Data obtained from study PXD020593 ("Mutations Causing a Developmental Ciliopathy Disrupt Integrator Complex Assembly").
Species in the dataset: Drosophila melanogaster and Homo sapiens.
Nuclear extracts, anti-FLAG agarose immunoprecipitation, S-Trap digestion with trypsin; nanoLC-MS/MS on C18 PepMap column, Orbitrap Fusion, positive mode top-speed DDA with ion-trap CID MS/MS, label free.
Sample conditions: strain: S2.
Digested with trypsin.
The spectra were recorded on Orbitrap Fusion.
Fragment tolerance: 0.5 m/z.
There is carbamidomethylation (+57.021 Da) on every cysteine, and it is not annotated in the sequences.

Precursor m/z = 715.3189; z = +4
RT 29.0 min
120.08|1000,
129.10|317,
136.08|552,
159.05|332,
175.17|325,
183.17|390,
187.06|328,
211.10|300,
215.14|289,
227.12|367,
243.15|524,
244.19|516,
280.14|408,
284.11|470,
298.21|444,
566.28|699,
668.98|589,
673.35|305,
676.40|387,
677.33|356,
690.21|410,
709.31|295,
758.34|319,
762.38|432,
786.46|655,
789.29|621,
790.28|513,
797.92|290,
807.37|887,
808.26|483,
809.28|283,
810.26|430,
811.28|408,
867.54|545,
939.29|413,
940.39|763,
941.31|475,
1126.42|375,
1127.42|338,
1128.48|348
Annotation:
120.08 → imm F
129.10 → y1-H2O
136.08 → imm Y
284.11 → y2
676.40 → b7
807.37 → y14++
810.26 → b14++
Best match: YTGEPAGYCFVNFISDDHALDAMHK
Match confidence: low
Not ruled out: none found
Neutral mass: 2857.246 Da